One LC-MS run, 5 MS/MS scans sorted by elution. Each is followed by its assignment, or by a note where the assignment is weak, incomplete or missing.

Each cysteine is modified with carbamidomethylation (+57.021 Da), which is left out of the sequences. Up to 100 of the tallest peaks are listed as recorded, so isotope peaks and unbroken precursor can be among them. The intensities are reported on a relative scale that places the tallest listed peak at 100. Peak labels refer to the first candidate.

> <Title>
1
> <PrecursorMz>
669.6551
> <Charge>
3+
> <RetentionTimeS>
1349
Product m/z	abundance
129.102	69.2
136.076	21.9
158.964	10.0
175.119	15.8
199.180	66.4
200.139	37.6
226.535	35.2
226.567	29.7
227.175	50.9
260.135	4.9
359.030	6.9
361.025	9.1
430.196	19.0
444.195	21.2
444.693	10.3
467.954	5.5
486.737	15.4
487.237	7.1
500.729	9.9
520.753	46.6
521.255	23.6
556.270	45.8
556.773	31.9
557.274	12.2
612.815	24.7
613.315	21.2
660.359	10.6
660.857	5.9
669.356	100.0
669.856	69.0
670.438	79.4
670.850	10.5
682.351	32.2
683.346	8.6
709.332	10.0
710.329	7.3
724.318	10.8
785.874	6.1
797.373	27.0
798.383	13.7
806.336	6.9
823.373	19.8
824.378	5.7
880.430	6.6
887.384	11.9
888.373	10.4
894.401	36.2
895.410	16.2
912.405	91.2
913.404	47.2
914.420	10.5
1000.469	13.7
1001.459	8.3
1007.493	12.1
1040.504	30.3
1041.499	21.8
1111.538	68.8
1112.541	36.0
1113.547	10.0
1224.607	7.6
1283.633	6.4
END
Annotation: 175.12 (y1 +R), 709.33 (y6), 823.37 (y7 +N), 894.40 (y8 +A), 1007.49 (y9 +I), 1283.63 (y11 +YL), 724.32 (b6), 887.38 (b7 +Y), 444.20 (b7^2+), 1000.47 (b8 +L), 500.73 (b8^2+), 806.34 (y7-17), 136.08 (immonium Y), 444.69 (b7^2+ isotope), 710.33 (y6 isotope), 824.38 (y7 isotope), 895.41 (y8 isotope)
Sequence: YTGHHQYLIANSNTTMR
Certainty: probable, 90%

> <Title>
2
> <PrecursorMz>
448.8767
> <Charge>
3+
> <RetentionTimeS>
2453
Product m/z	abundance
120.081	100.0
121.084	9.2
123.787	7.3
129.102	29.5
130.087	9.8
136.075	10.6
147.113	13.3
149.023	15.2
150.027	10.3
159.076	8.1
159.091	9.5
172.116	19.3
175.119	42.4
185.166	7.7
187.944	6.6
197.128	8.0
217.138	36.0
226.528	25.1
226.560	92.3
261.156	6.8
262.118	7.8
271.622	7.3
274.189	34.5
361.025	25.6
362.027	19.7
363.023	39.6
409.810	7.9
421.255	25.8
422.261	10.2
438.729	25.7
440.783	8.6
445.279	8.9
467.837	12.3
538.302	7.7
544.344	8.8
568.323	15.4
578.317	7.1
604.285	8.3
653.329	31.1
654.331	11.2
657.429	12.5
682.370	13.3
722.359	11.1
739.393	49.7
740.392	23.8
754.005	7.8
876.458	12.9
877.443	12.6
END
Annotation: 175.12 (y1 +R), 274.19 (y2 +V), 421.26 (y3 +F), 568.32 (y4 +F), 682.37 (y5 +N), 739.39 (y6 +G), 876.46 (y7 +H), 438.73 (y7^2+), 722.36 (y6-17), 120.08 (immonium F), 121.08 (immonium F isotope), 422.26 (y3 isotope), 740.39 (y6 isotope)
Sequence: M(ox)SSFHGNFFVR
Certainty: secure, 99%

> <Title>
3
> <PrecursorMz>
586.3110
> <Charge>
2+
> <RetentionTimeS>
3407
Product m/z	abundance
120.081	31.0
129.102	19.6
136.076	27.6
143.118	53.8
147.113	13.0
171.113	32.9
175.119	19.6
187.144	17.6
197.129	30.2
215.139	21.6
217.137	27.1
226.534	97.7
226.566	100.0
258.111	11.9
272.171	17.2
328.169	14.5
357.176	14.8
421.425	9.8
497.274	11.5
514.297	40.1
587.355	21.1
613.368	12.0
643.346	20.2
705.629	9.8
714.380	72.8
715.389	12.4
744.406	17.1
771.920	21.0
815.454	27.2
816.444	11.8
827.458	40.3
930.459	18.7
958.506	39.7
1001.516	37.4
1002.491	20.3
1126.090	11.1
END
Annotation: 175.12 (y1 +R), 272.17 (y2 +P), 613.37 (y5 +EVI), 744.41 (y6 +M), 815.45 (y7 +A), 930.46 (y8 +D), 1001.52 (y9 +A), 171.11 (b2 +AV), 357.18 (b4 +AD), 143.12 (a2), 258.11 (internal-ADA)
Sequence: AVADAMEVIPR
Certainty: secure, 98%

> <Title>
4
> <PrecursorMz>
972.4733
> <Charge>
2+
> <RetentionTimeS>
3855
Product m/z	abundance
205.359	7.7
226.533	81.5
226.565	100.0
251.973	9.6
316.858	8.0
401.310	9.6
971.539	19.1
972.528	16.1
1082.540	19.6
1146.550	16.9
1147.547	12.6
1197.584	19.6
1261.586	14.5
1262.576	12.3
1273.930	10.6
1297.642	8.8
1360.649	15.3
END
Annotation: 1146.55 (y10), 1261.59 (y11 +D), 1360.65 (y12 +V), 1147.55 (y10 isotope)
Sequence: LGGQEVVDPDELM(ox)AEAVR
Certainty: uncertain, 60%
Close rivals: other, uncertain, 40%

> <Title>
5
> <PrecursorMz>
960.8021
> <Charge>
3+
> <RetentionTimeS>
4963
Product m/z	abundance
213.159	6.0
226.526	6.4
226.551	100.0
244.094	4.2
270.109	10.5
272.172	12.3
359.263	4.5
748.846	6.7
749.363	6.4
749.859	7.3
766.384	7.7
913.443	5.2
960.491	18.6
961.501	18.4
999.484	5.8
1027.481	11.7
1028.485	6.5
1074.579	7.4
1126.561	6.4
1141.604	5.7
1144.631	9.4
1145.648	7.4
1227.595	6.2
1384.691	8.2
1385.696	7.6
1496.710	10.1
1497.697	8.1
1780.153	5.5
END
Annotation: 766.38 (y6), 913.44 (y7 +F), 1027.48 (y8 +N), 1126.56 (y9 +V), 1227.60 (y10 +T), 1496.71 (y13 +PGD), 748.85 (y13^2+), 213.16 (b2 +VL), 1141.60 (b10), 1384.69 (b13 +GGE), 244.09 (internal-GGE), 270.11 (internal-PGD), 1028.49 (y8 isotope), 1385.70 (b13 isotope)
Sequence: VLSPHLLM(ox)AYGGEPGDTVNFAEYVER
Certainty: probable, 90%

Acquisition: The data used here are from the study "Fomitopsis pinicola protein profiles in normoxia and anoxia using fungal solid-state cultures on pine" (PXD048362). Sample from Fomitopsis pinicola. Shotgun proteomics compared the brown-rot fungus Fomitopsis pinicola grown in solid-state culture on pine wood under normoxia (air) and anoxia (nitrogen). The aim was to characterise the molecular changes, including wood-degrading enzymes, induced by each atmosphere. The enzyme used for digestion was trypsin. These spectra were measured on Orbitrap Exploris 480.